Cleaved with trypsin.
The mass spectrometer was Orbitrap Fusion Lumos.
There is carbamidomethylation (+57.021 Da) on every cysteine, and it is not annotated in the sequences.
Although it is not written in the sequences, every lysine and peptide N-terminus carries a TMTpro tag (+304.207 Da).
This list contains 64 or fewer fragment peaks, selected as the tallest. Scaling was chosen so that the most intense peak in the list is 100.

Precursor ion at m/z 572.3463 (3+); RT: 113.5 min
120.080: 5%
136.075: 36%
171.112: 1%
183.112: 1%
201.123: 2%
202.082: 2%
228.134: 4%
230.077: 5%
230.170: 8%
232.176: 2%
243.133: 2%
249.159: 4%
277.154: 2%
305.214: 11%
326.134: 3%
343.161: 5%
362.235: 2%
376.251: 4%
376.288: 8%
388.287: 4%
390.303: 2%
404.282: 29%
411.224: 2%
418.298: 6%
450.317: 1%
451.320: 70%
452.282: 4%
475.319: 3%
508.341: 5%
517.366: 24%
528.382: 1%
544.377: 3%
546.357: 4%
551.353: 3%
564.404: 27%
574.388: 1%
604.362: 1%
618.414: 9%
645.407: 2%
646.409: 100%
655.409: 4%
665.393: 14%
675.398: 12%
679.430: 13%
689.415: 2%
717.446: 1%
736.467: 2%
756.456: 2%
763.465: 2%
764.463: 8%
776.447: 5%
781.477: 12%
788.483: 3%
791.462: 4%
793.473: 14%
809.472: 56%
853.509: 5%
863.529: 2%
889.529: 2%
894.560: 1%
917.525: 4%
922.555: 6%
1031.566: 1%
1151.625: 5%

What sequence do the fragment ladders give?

The precursor's neutral mass is 1714.017 Da, given m/z 572.3463 and charge 3+.

y ladder from the C-terminus, baseline water + proton = 19.018:
y1 451.320: +432.302 = K(+304.21)
y2 564.404: +113.084 = L/I
y3 679.430: +115.026 = D
y4 793.473: +114.043 = N
The gap from the last y ion to the whole peptide (MH+) is 921.55, which corresponds to a gap, not read here

b series, read from the N-terminus, starting from a proton (1.007):
b1 404.282: +403.275 = V with the terminal +304.21
b2 517.366: +113.084 = L/I
b3 646.409: +129.043 = E
b4 809.472: +163.063 = Y
b5 922.555: +113.083 = L/I
b7 1151.625: +229.070 = a gap that fits D + N (order open)
Subtracting water and the last b ion from MH+: 545.39 = a gap that fits K(+304.21) + L/I (order open)

The peptide comes out as VLEYLNDLK, calculated mass 1714.016 Da. Telling L from I takes more than these masses.

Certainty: 99%
Interpreted peaks: 451.320 (y_1), 564.404 (y_2), 679.430 (y_3), 793.473 (y_4), 404.282 (b_1), 517.366 (b_2), 646.409 (b_3), 809.472 (b_4), 922.555 (b_5), 1151.625 (b_7), 776.447 (y_4-NH3), 889.529 (y_5-NH3), 791.462 (b_4-H2O), 376.288 (a_1), 618.414 (a_3), 781.477 (a_4), 894.560 (a_5), 202.082 (ND-CO internal), 228.134 (LN internal), 230.077 (ND internal), 243.133 (LE internal), 249.159 (YL-CO internal), 277.154 (YL internal), 343.161 (LND internal), 136.075 (immonium Y), 305.214 (intact tag)